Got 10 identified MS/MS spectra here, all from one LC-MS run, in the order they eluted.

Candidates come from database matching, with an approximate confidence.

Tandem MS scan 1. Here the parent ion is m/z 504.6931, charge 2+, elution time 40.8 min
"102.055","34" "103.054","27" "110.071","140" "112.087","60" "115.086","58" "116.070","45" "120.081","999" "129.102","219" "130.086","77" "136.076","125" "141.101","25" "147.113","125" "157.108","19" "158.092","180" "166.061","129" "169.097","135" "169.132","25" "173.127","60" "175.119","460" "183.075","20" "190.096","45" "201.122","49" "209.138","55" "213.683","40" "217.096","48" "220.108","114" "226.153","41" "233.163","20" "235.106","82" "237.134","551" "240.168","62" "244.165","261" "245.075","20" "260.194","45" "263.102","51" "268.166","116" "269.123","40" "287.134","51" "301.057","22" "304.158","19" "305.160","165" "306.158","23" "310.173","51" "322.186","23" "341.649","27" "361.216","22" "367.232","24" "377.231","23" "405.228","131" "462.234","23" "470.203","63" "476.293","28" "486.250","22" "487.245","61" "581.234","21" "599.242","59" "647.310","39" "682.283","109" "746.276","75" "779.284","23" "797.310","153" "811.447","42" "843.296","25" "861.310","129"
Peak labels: {"147.11": "y1", "310.17": "y2", "470.20": "y3", "599.24": "y4", "746.28": "y5", "861.31": "y6", "263.10": "b2", "129.10": "y1-H2O", "130.09": "y1-NH3", "581.23": "y4-H2O", "682.28": "y5-CH4SO", "797.31": "y6-CH4SO", "843.30": "y6-H2O", "235.11": "a2", "102.06": "immonium E", "120.08": "immonium F", "136.08": "immonium Y"}
Best match: FDM[Oxidation]EC[Carbamidomethyl]YK
Conf.: 0.99
Molecular formula: C43H61N9O15S2
Backbone bonds with an ion: 6 of 6
Neutral mass: 1007.372 Da

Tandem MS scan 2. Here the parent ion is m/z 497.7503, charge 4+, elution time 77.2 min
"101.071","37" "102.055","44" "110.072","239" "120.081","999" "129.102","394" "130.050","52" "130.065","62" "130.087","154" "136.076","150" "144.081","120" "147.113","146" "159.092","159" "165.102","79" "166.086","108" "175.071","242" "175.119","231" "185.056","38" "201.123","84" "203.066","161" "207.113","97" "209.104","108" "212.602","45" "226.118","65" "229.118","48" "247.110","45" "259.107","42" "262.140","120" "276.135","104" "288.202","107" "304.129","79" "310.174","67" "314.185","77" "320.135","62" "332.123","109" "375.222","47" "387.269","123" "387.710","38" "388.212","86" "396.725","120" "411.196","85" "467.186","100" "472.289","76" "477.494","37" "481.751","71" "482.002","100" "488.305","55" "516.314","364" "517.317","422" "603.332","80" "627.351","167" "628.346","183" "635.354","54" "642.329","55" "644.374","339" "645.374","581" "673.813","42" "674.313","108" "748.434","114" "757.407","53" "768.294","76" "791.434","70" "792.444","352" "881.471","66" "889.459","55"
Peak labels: {"147.11": "y1", "262.14": "y2", "375.22": "y3", "488.31": "y4", "603.33": "y5", "209.10": "b2", "467.19": "b4", "768.29": "b6", "129.10": "y1-H2O", "130.09": "y1-NH3", "481.75": "y8-NH3²⁺", "320.14": "b3-H2O", "102.06": "immonium E", "110.07": "immonium H", "159.09": "immonium W"}
Best match: HAEEWDKITM[Oxidation]KDLIDK
Conf.: 0.99
Molecular formula: C87H138N22O29S
Backbone bonds with an ion: 8 of 15
Neutral mass: 1986.972 Da
Likely co-fragmented peptide: DSFQEVLR [z=2] - y1 175.12, b2 203.07, y2 288.20, y3 387.27, y4 516.31, y5 644.37, y6 791.43

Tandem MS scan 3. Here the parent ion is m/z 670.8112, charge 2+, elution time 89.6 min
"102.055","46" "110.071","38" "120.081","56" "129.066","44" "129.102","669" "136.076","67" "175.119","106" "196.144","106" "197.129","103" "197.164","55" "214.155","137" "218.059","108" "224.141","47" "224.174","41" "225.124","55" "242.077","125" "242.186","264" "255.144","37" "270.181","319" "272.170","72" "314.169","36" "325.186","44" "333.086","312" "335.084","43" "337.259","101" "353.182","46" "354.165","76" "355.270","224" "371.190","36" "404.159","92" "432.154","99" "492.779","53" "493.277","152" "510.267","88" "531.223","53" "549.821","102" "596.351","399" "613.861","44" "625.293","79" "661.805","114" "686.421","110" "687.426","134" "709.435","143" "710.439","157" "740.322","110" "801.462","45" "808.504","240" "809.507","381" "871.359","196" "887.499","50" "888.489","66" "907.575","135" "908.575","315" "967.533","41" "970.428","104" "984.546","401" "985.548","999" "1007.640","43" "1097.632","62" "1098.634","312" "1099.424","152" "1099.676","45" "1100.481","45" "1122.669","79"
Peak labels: {"175.12": "y1", "510.27": "y4", "625.29": "y5", "740.32": "y6", "871.36": "y7", "970.43": "y8", "371.19": "b3", "224.14": "b2-H2O", "225.12": "b2-NH3", "353.18": "b3-H2O", "354.17": "b3-NH3", "214.16": "a2", "661.81": "precursor-H2O²⁺", "102.06": "immonium E", "120.08": "immonium F"}
Best match: QIEVMDDFSTR
Conf.: 0.90
Molecular formula: C56H89N15O21S
Backbone bonds with an ion: 6 of 10
Neutral mass: 1339.608 Da

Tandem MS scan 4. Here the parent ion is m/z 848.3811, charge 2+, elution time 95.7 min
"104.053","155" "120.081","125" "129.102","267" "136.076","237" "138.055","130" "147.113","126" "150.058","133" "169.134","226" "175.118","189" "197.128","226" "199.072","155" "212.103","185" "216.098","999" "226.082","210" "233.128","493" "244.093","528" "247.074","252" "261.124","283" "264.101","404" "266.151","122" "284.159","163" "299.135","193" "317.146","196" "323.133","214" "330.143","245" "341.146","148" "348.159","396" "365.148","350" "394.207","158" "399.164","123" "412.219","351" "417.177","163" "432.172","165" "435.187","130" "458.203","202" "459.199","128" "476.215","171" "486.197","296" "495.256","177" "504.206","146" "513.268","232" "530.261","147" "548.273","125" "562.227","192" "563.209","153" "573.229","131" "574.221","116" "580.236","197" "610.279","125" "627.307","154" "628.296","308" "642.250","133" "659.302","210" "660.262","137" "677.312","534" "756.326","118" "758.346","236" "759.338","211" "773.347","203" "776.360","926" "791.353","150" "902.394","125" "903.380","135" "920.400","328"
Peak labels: {"150.06": "y1", "264.10": "y2", "365.15": "y3", "580.24": "y5", "776.36": "y7", "244.09": "b2", "341.15": "b3", "504.21": "b4", "791.35": "b7", "920.40": "b8", "247.07": "y2-NH3", "562.23": "y5-H2O", "563.21": "y5-NH3", "758.35": "y7-H2O", "759.34": "y7-NH3", "226.08": "b2-H2O", "323.13": "b3-H2O", "486.20": "b4-H2O", "573.23": "b5-H2O", "574.22": "b5-NH3", "660.26": "b6-H2O", "773.35": "b7-H2O", "902.39": "b8-H2O", "903.38": "b8-NH3", "216.10": "a2", "476.22": "a4", "169.13": "internal-PV-CO", "197.13": "internal-PV", "212.10": "internal-NP", "233.13": "internal-PY-CO", "261.12": "internal-PY", "266.15": "internal-PVS-H2O", "284.16": "internal-PVS", "299.14": "internal-SQT-H2O", "317.15": "internal-SQT", "412.22": "internal-PVSQ", "435.19": "internal-PYSS", "513.27": "internal-PVSQT", "548.27": "internal-PYSSL", "627.31": "internal-PVSQTN", "677.31": "internal-PYSSLE", "104.05": "immonium M", "136.08": "immonium Y"}
Best match: ENPYSSLEPVSQTNM
Conf.: 0.99
Molecular formula: C71H110N18O28S
Backbone bonds with an ion: 9 of 14
Neutral mass: 1694.748 Da

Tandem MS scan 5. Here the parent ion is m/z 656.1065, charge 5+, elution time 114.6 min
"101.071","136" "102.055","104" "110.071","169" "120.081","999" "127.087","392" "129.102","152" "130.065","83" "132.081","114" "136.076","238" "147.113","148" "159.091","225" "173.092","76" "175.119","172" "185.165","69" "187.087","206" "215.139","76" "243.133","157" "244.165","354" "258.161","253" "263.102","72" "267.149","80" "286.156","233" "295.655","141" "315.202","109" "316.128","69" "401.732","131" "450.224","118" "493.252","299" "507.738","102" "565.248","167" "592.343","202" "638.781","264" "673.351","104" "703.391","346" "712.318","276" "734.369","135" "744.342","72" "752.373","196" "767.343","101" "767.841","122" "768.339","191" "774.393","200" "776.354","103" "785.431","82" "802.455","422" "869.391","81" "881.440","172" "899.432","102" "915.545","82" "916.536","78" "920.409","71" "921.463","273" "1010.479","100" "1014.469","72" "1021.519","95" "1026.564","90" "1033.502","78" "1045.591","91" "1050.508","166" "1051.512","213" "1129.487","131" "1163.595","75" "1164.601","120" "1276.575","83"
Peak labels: {"175.12": "y1", "592.34": "y5", "752.37": "y6", "899.43": "y7", "450.22": "y7²⁺", "1014.47": "y8", "507.74": "y8²⁺", "1129.49": "y9", "565.25": "y9²⁺", "1276.58": "y10", "638.78": "y10²⁺", "712.32": "y11²⁺", "776.35": "y12²⁺", "286.16": "b2", "920.41": "b8", "1033.50": "b9", "734.37": "y6-H2O", "881.44": "y7-H2O", "767.34": "y12-H2O²⁺", "767.84": "y12-NH3²⁺", "258.16": "a2", "263.10": "internal-FD", "316.13": "internal-WE", "101.07": "immonium Q", "102.06": "immonium E", "110.07": "immonium H", "120.08": "immonium F", "136.08": "immonium Y", "159.09": "immonium W", "768.34": "y12-NH3²⁺ M+1"}
Best match: VWEAAPEHIKESYGQQFFDDFC[Carbamidomethyl]STTKR
Conf.: 0.90
Molecular formula: C147H210N38O46S
Backbone bonds with an ion: 12 of 26
Neutral mass: 3275.496 Da

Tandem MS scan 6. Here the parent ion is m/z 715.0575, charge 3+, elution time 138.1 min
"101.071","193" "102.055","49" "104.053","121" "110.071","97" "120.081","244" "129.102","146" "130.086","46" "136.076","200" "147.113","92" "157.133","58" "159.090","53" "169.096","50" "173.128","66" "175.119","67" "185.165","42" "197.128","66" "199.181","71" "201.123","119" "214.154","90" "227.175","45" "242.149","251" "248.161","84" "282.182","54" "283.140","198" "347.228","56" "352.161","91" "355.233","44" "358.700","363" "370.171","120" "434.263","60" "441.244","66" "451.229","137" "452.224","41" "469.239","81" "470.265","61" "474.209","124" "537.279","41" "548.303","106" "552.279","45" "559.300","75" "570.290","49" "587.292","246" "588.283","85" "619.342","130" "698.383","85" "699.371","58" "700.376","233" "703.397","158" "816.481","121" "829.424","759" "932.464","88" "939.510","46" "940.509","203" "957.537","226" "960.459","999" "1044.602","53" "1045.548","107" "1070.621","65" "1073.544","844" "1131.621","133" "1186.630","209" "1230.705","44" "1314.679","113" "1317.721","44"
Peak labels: {"147.11": "y1", "248.16": "y2", "347.23": "y3", "434.26": "y4", "548.30": "y5", "619.34": "y6", "358.70": "y7²⁺", "957.54": "y9", "1070.62": "y10", "474.21": "b4", "587.29": "b5", "700.38": "b6", "829.42": "b7", "960.46": "b8", "1073.54": "b9", "537.28": "b9²⁺", "1186.63": "b10", "1314.68": "b11", "129.10": "y1-H2O", "130.09": "y1-NH3", "698.38": "y7-H2O", "699.37": "y7-NH3", "940.51": "y9-NH3", "470.27": "y9-H2O²⁺", "559.30": "a5", "932.46": "a8", "1045.55": "a9", "169.10": "internal-PA", "173.13": "internal-VT-CO", "199.18": "internal-LL-CO", "201.12": "internal-VT", "214.15": "internal-IQ-CO", "227.18": "internal-LL", "242.15": "internal-IQ", "282.18": "internal-LPA", "283.14": "internal-PAN", "355.23": "internal-LIQ", "370.17": "internal-PANS", "469.24": "internal-PANSV", "570.29": "internal-PANSVT", "101.07": "immonium Q", "102.06": "immonium E", "104.05": "immonium M", "110.07": "immonium H"}
Best match: [Gln->pyro-Glu]-QQPHLLEMLIQLPANSVTK
Conf.: 0.99
Molecular formula: C96H159N25O28S
Backbone bonds with an ion: 15 of 18
Neutral mass: 2142.151 Da

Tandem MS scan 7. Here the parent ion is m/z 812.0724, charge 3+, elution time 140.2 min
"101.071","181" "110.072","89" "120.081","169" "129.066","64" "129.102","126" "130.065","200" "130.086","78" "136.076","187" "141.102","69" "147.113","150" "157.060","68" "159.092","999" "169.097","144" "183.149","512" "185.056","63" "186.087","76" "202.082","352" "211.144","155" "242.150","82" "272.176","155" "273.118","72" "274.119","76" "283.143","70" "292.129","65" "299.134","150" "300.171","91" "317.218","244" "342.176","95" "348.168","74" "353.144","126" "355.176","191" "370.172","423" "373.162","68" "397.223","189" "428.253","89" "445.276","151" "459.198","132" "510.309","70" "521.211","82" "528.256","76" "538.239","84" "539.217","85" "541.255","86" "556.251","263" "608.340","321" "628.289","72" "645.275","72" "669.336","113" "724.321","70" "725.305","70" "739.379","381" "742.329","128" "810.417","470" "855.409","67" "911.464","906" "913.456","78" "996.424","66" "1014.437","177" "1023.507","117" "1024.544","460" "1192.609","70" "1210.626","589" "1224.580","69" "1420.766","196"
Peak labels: {"147.11": "y1", "317.22": "y3", "445.28": "y4", "608.34": "y5", "739.38": "y6", "810.42": "y7", "911.46": "y8", "1024.54": "y9", "1210.63": "y10", "1420.77": "y12", "202.08": "b2", "299.13": "b3", "370.17": "b4", "556.25": "b5", "742.33": "b6", "1014.44": "b9", "1224.58": "b11", "129.10": "y1-H2O", "130.09": "y1-NH3", "428.25": "y4-NH3", "1192.61": "y10-H2O", "185.06": "b2-NH3", "353.14": "b4-NH3", "538.24": "b5-H2O", "724.32": "b6-H2O", "725.31": "b6-NH3", "996.42": "b9-H2O", "342.18": "a4", "528.26": "a5", "141.10": "internal-PA-CO", "169.10": "internal-PA", "183.15": "internal-PI-CO", "186.09": "internal-GQ", "211.14": "internal-PI", "272.18": "internal-IW-CO", "273.12": "internal-SGQ", "274.12": "internal-WS", "292.13": "internal-YQ", "300.17": "internal-IW", "355.18": "internal-PAW", "397.22": "internal-PIW", "459.20": "internal-WSGQ", "510.31": "internal-PIWL", "541.26": "internal-PAWW", "628.29": "internal-PAWWS", "101.07": "immonium Q", "136.08": "immonium Y", "159.09": "immonium W"}
Best match: SNPAWWSGQPIWLTAMYQGLK
Conf.: 0.99
Molecular formula: C115H164N28O29S
Backbone bonds with an ion: 15 of 20
Neutral mass: 2433.195 Da

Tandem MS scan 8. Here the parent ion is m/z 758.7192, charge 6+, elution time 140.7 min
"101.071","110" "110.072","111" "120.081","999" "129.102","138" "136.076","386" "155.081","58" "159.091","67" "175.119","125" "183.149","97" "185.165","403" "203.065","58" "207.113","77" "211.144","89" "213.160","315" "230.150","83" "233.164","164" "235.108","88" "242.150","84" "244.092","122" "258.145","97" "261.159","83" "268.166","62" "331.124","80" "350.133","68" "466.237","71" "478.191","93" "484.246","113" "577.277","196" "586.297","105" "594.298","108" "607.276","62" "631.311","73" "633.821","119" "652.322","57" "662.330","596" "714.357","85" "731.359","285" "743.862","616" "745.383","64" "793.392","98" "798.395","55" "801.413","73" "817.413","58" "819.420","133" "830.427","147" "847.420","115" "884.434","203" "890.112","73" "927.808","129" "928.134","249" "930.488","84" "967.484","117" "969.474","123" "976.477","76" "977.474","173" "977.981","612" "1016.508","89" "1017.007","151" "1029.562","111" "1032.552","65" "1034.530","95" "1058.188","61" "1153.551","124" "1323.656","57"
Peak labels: {"175.12": "y1", "466.24": "y3", "594.30": "y4", "731.36": "y5", "830.43": "y6", "967.48": "y7", "484.25": "y7²⁺", "1153.55": "y9", "577.28": "y9²⁺", "633.82": "y10²⁺", "1323.66": "y11", "662.33": "y11²⁺", "743.86": "y12²⁺", "793.39": "y13²⁺", "977.98": "y17²⁺", "652.32": "y17³⁺", "1034.53": "y18²⁺", "798.40": "y21³⁺", "847.42": "y22³⁺", "890.11": "y23³⁺", "927.81": "y24³⁺", "213.16": "b2", "819.42": "b8", "1029.56": "b10", "969.47": "y17-NH3²⁺", "631.31": "b6-H2O", "801.41": "b8-H2O", "185.17": "a2", "155.08": "internal-GP", "183.15": "internal-PL-CO", "203.07": "internal-DS", "207.11": "internal-FS-CO", "211.14": "internal-PL", "233.16": "internal-LF-CO", "235.11": "internal-FS", "242.15": "internal-LQ", "244.09": "internal-DQ", "258.15": "internal-SIG", "261.16": "internal-LF", "268.17": "internal-IGP", "331.12": "internal-SDQ", "350.13": "internal-FDS", "478.19": "internal-FSDQ", "101.07": "immonium Q", "110.07": "immonium H", "120.08": "immonium F", "136.08": "immonium Y"}
Best match: VLFDSSIGPLLFSDQFLQFSTHLPSANVYGLGEHVHQQYR
Conf.: 0.99
Molecular formula: C210H308N54O60
Backbone bonds with an ion: 20 of 39
Neutral mass: 4546.272 Da

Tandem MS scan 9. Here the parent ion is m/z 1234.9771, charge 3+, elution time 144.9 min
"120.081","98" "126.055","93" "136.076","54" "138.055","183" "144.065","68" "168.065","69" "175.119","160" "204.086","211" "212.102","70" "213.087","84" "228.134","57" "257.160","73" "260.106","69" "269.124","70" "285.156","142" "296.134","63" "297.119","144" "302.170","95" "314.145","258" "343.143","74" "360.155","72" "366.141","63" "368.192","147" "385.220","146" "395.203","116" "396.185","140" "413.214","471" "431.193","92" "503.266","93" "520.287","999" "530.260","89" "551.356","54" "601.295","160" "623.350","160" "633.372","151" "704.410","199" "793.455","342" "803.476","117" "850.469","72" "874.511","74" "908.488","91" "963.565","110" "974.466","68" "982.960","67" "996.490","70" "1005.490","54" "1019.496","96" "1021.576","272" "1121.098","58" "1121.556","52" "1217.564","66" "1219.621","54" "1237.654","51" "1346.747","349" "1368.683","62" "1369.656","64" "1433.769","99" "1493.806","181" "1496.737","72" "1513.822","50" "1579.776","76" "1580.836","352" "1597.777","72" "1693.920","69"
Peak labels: {"175.12": "y1", "520.29": "y4", "633.37": "y5", "704.41": "y6", "803.48": "y7", "874.51": "y8", "1021.58": "y9", "1346.75": "y12", "1493.81": "y13", "1580.84": "y14", "1693.92": "y15", "314.15": "b4", "413.21": "b5", "623.35": "b7", "793.46": "b9", "850.47": "b10", "963.57": "b11", "1433.77": "b16", "503.27": "y4-NH3", "296.13": "b4-H2O", "297.12": "b4-NH3", "395.20": "b5-H2O", "396.19": "b5-NH3", "385.22": "a5", "213.09": "internal-PD", "228.13": "internal-GAV", "260.11": "internal-MQ", "285.16": "internal-IGN", "302.17": "internal-TIS", "360.16": "internal-PDF", "431.19": "internal-PDFA", "530.26": "internal-PDFAV", "551.36": "internal-PIGIGI", "601.30": "internal-PDFAVA", "120.08": "immonium F"}
Best match: QGGAVPIGIGIGNADISEMQTISFIPDFAVAIPTFR
Conf.: 0.99
Molecular formula: C168H264N42O50S
Backbone bonds with an ion: 18 of 35
Neutral mass: 3701.909 Da

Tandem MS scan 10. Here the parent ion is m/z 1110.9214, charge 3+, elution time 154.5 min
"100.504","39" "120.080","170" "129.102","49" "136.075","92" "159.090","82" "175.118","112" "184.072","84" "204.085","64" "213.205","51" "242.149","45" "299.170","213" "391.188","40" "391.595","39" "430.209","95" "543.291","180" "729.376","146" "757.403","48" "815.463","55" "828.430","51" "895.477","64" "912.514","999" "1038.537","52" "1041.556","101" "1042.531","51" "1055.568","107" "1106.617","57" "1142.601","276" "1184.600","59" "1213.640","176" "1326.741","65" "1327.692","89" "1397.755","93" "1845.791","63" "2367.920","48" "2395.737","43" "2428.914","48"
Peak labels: {"175.12": "y1", "815.46": "y7", "912.51": "y8", "1041.56": "y9", "1142.60": "y10", "1213.64": "y11", "1326.74": "y12", "1397.76": "y13", "299.17": "b3", "430.21": "b4", "543.29": "b5", "729.38": "b6", "828.43": "b7", "1055.57": "b9", "895.48": "y8-NH3", "1038.54": "b9-NH3", "120.08": "immonium F", "159.09": "immonium W"}
Best match: AVQMLWVNLIMDTFASLALATEPPTESLLR
Conf.: 0.90
Molecular formula: C151H244N36O44S2
Backbone bonds with an ion: 14 of 29
Neutral mass: 3329.742 Da

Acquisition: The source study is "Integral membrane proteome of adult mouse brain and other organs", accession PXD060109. The origin of the sample is Mus musculus. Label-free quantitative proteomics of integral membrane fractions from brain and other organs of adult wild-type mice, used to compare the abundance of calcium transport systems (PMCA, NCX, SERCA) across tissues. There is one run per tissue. Recorded for this sample: genotype: wild type; material: intestine; extract: integral membrane fraction (carbonate-extracted); time: adult. The sample was digested using trypsin.